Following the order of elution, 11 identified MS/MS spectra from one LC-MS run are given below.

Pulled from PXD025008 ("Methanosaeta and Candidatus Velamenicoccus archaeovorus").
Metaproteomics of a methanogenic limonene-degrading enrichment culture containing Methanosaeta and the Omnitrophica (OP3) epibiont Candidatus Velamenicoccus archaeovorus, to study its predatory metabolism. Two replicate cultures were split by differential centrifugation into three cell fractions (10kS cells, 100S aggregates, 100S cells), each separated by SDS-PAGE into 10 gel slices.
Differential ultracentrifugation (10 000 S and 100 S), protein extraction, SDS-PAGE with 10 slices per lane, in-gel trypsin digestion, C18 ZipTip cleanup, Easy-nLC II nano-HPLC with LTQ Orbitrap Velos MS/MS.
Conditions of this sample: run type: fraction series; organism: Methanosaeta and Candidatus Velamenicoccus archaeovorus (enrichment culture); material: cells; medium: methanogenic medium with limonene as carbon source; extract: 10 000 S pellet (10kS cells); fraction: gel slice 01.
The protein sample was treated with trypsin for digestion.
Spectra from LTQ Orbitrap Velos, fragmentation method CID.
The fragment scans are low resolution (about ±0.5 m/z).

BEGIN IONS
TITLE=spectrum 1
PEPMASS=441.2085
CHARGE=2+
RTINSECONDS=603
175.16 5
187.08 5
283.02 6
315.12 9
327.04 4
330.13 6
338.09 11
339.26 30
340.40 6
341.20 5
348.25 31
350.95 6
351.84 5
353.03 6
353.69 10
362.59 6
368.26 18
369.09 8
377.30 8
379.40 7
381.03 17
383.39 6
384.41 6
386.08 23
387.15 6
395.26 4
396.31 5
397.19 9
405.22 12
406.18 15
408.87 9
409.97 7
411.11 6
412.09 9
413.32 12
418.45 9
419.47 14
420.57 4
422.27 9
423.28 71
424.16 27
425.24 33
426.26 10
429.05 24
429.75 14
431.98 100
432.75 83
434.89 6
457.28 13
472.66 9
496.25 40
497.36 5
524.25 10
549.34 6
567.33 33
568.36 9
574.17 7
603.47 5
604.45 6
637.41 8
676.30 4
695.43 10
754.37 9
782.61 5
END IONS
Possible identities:
1. ADQAASYR (99%)
Error: -1.6 ppm
Explained intensity: 40%
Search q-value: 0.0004
Measured neutral mass: 880.402 Da
Residues whose order the peaks leave open: A1-D2
Peak labels: 431.98 (precursor-H2O²⁺) | 496.25 (y4) | 567.33 (y5) | 425.24 (y3) | 348.25 (y6²⁺) | 386.08 (b4) | 368.26 (b4-H2O) | 457.28 (b5) | 338.09 (y2) | 695.43 (y6) | 426.26 (y3 13C) | 315.12 (b3) | 568.36 (y5 13C) | 387.15 (b4 13C) | 549.34 (y5-H2O) | 497.36 (y4 13C) | 187.08 (b2) | 175.16 (y1)

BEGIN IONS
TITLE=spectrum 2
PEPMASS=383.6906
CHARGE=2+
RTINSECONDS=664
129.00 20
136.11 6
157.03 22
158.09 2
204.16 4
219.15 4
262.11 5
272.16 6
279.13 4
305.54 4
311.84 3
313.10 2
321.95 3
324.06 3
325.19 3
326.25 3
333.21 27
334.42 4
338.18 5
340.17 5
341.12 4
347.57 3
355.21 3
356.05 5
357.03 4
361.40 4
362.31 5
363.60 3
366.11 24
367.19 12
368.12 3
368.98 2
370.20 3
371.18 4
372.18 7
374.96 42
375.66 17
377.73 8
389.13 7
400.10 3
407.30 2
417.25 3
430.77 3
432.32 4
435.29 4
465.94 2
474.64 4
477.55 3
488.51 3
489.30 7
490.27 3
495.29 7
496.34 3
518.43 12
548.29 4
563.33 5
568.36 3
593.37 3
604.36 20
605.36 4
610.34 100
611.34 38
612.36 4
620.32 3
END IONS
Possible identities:
1. GVDQYGK (99%)
Error: +1.2 ppm
Explained intensity: 53%
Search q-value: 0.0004
Measured neutral mass: 765.367 Da
Residues whose order the peaks leave open: G1-V2
Peak labels: 610.34 (y5) | 374.96 (precursor-H2O²⁺) | 611.34 (y5 13C) | 157.03 (b2) | 129.00 (a2 or y1-H2O) | 375.66 (precursor-NH3²⁺) | 367.19 (y3) | 495.29 (y4) | 136.11 (imm Y) | 272.16 (b3) | 563.33 (b5) | 204.16 (y2) | 368.12 (y3 13C) | 496.34 (y4 13C) | 620.32 (b6)

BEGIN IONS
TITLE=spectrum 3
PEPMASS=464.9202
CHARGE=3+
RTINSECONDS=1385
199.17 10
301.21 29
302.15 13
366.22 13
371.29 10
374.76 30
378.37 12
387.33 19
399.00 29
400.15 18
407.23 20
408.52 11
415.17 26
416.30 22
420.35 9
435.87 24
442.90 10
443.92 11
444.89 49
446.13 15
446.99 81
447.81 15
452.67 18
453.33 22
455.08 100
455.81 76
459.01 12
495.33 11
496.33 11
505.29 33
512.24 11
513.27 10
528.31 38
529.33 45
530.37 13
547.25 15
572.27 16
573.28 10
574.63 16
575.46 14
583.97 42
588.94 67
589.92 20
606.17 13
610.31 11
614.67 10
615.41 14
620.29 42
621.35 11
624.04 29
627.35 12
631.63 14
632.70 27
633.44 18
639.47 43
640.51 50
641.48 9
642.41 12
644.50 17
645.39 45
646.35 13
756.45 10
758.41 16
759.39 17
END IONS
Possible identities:
1. LLRFDKDTQEK (99%)
Error: -1.5 ppm
Explained intensity: 24%
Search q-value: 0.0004
Measured neutral mass: 1391.739 Da
Residues whose order the peaks leave open: R3-D5, Q9-E10
Peak labels: 640.51 (y10²⁺) | 444.89 (b7²⁺) | 645.39 (b5) | 620.29 (y5) | 583.97 (y9²⁺) | 505.29 (y4) | 374.76 (y6²⁺) | 624.04 (b10²⁺) | 646.35 (b5 13C) | 621.35 (y5 13C) | 495.33 (b8²⁺) | 199.17 (a2)

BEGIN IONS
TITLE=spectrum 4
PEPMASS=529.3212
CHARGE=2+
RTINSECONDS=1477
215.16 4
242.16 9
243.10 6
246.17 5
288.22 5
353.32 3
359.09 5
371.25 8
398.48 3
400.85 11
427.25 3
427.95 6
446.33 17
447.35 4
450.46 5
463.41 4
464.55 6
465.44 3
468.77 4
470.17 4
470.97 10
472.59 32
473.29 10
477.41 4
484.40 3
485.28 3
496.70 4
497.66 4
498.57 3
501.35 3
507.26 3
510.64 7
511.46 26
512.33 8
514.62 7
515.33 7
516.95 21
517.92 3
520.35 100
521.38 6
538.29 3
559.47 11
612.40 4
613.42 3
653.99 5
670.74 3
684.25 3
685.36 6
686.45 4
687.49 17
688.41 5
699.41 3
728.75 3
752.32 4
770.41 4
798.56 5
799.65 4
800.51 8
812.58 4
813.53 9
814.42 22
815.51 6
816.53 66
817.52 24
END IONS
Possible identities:
1. LKEQLSLAR (99%)
Error: -1.2 ppm
Explained intensity: 53%
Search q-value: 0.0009
Measured neutral mass: 1056.628 Da
Residues whose order the peaks leave open: A8-R9
Peak labels: 520.35 (precursor-H2O²⁺) | 816.53 (y7) | 472.59 (y8²⁺) | 817.52 (y7 13C) | 687.49 (y6) | 446.33 (y4) | 559.47 (y5) | 242.16 (b2) | 371.25 (b3) | 798.56 (y7-H2O) | 246.17 (y2) | 688.41 (y6 13C) | 447.35 (y4 13C) | 812.58 (b7) | 799.65 (y7-H2O 13C) | 612.40 (b5) | 353.32 (b3-H2O) | 699.41 (b6)

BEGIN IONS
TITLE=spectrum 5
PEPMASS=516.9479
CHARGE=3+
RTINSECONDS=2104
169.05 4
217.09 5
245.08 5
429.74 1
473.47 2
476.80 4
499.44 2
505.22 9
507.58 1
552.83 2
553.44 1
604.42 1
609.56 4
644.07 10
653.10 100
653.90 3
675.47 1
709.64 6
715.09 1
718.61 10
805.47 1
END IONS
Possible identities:
1. LMSLEKGDAVTSVAK (99%)
Error: -0.7 ppm
Explained intensity: 84%
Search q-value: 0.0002
Measured neutral mass: 1547.822 Da
Residues whose order the peaks leave open: E5-D8, A9-V10, T11-K15
Peak labels: 653.10 (y13²⁺) | 644.07 (y13-H2O²⁺) | 718.61 (y14²⁺) | 505.22 (y5) | 245.08 (b2) | 217.09 (a2) | 609.56 (y12²⁺) | 552.83 (y11²⁺) | 675.47 (y7)

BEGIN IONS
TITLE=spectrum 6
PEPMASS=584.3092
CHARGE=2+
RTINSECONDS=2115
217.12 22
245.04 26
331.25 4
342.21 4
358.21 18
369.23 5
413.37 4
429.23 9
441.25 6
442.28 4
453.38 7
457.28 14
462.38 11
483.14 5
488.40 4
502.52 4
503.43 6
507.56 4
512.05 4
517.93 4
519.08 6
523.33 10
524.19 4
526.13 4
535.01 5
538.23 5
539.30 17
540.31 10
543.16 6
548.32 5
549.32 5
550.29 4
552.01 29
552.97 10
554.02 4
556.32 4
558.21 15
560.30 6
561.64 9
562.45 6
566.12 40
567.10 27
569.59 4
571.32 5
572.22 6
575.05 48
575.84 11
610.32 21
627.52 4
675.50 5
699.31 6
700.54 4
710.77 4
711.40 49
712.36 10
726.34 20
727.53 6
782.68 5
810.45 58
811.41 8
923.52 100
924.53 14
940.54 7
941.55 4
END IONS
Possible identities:
1. MIIVTSSTGMK (99%)
Error: -0.1 ppm
Explained intensity: 55%
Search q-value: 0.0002
Measured neutral mass: 1166.604 Da
Residues whose order the peaks leave open: M1-I2, S7-K11
Peak labels: 923.52 (y9) | 810.45 (y8) | 711.40 (y7) | 575.05 (precursor-H2O²⁺) | 245.04 (b2) | 217.12 (a2) | 610.32 (y6) | 358.21 (b3) | 558.21 (b5) | 457.28 (b4) | 924.53 (y9 13C) | 462.38 (y9²⁺) | 523.33 (y5) | 712.36 (y7 13C) | 429.23 (a4) | 811.41 (y8 13C) | 524.19 (y5 13C)

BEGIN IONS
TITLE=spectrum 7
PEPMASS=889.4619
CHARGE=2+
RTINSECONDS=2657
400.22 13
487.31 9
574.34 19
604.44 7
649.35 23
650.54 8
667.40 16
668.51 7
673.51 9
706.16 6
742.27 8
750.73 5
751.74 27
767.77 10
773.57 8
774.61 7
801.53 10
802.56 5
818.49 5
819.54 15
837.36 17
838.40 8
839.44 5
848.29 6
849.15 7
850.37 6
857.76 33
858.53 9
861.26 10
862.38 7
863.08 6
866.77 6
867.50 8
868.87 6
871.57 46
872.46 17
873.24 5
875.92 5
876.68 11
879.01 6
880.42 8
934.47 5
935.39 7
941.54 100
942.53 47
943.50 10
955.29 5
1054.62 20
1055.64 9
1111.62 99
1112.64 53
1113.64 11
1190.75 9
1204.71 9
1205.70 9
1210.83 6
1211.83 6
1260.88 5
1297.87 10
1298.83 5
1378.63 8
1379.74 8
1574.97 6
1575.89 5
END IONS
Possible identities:
1. LYGM(+15.99)SVGLGPNVSSPVGK (99%)
Error: +0.7 ppm
Explained intensity: 64%
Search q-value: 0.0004
Measured neutral mass: 1776.909 Da
Residues whose order the peaks leave open: L1-Y2, G3-M4, G9-N11, P15-V16, G17-K18
Peak labels: 941.54 (y10) | 1111.62 (y12) | 1112.64 (y12 13C) | 942.53 (y10 13C) | 751.74 (y16²⁺) | 649.35 (b6-H2O) | 1054.62 (y11) | 574.34 (y6) | 837.36 (b8) | 667.40 (b6) | 819.54 (b8-H2O) | 400.22 (y4) | 1297.87 (y14) | 1204.71 (b12) | 487.31 (y5) | 673.51 (y7) | 1055.64 (y11 13C) | 650.54 (b6-H2O 13C) | 867.50 (y9-NH3) | 880.42 (precursor-H2O²⁺) | 1378.63 (b14) | 838.40 (b8 13C) | 1379.74 (b14 13C) | 668.51 (b6 13C) | 1210.83 (y13) | 1574.97 (b16) | 1211.83 (y13 13C) | 1298.83 (y14 13C) | 1575.89 (b16 13C)

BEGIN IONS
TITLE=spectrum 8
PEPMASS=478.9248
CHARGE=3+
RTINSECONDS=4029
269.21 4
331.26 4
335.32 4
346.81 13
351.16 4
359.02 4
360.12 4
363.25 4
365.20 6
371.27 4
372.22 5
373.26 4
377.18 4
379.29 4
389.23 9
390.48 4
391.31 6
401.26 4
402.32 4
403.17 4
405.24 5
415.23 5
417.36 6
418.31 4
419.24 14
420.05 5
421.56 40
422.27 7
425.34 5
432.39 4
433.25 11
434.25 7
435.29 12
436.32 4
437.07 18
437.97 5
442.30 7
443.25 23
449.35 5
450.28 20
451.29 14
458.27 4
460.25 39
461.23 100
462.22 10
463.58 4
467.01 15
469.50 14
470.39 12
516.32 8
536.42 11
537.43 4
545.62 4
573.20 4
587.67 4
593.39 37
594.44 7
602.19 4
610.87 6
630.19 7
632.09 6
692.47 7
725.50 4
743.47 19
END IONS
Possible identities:
1. ATGDITAIVGFVDR (99%)
Error: +0.8 ppm
Explained intensity: 26%
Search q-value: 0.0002
Measured neutral mass: 1433.753 Da
Residues whose order the peaks leave open: A1-I5, T6-I8, V12-R14
Peak labels: 421.56 (b9²⁺) | 593.39 (y5) | 450.28 (b10²⁺) | 743.47 (b8) | 346.81 (y6²⁺) | 536.42 (y4) | 389.23 (y3) | 692.47 (y6) | 371.27 (y3-H2O) | 458.27 (b5) | 537.43 (y4 13C)

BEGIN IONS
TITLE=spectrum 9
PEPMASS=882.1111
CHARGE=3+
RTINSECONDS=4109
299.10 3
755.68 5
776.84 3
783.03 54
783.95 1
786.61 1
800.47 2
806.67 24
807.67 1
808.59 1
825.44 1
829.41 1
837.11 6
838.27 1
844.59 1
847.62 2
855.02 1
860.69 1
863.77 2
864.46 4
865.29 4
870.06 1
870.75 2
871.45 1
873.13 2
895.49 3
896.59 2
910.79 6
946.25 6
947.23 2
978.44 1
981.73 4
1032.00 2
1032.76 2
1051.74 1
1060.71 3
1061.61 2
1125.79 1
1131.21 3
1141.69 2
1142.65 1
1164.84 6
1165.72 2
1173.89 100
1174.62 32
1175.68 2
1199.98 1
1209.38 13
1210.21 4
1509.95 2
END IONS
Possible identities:
1. NLAPEGTAAFYPGFDVVPHQWVTK (90%)
Error: -0.3 ppm
Explained intensity: 70%
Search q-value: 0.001
Measured neutral mass: 2643.311 Da
Residues whose order the peaks leave open: N1-L2, P4-E5, G6-T7, P12-V17, P18-K24
Peak labels: 1173.89 (y21²⁺) | 783.03 (y21³⁺) | 806.67 (y22³⁺) | 1209.38 (y22²⁺) | 946.25 (y16²⁺) | 837.11 (y14²⁺) | 910.79 (y15²⁺) | 755.68 (y13²⁺) | 981.73 (y17²⁺) | 1060.71 (y19²⁺) | 895.49 (y7) | 299.10 (b3) | 896.59 (y7 13C)

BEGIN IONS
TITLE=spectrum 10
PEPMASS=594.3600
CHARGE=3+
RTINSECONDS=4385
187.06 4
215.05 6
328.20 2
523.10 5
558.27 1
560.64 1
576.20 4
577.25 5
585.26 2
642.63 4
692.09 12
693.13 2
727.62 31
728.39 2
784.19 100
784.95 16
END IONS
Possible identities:
1. TLLAVNLAIALAQEGKR (90%)
Error: +0.6 ppm
Explained intensity: 86%
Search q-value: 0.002
Measured neutral mass: 1780.058 Da
Residues whose order the peaks leave open: T1-L2, N6-R17
Peak labels: 784.19 (y15²⁺) | 727.62 (y14²⁺) | 692.09 (y13²⁺) | 215.05 (b2) | 523.10 (y15³⁺) | 576.20 (y11-H2O²⁺) | 187.06 (a2) | 642.63 (y12²⁺) | 328.20 (b3)

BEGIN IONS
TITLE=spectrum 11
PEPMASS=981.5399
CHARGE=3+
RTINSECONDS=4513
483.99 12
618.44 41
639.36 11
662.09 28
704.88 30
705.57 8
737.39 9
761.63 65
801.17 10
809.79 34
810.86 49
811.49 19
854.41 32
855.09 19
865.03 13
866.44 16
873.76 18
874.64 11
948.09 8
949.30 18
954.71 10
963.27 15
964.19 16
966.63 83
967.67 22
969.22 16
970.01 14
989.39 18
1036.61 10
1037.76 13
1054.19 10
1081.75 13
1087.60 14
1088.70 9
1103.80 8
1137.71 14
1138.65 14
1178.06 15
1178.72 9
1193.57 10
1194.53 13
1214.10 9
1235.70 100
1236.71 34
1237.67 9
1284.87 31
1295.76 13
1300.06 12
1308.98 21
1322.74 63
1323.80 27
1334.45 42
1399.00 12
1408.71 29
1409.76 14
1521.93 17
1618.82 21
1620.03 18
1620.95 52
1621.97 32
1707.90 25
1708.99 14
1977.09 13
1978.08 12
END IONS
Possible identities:
1. VGGIPTVIEDGVTGLLVSPGDPPAIAAAVEK (90%)
Error: -1.1 ppm
Explained intensity: 73%
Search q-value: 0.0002
Measured neutral mass: 2941.598 Da
Residues whose order the peaks leave open: V1-I4, P5-I8, D10-V12, T13-G14, P23-I25
Peak labels: 1235.70 (y13) | 966.63 (y10) | 761.63 (b16²⁺) | 1322.74 (y14) | 1620.95 (b17) | 810.86 (b17²⁺) | 1334.45 (b29²⁺) | 618.44 (y13²⁺) | 1236.71 (y13 13C) | 1621.97 (b17 13C) | 854.41 (b18²⁺) | 1284.87 (b28²⁺) | 704.88 (b15²⁺) | 1408.71 (b15) | 662.09 (y14²⁺) | 1323.80 (y14 13C) | 1707.90 (b18) | 967.67 (y10 13C) | 1308.98 (y27²⁺) | 989.39 (b21²⁺) | 1521.93 (b16) | 866.44 (b9) | 1178.06 (b25²⁺) | 1138.65 (y12) | 1409.76 (b15 13C) | 1708.99 (b18 13C) | 1137.71 (b12) | 1037.76 (b22²⁺) | 1081.75 (y11) | 1295.76 (b14) | 1977.09 (b21) | 483.99 (y10²⁺) | 1399.00 (b30²⁺) | 1978.08 (b21 13C) | 1214.10 (b26²⁺) | 737.39 (b8) | 1103.80 (y23²⁺)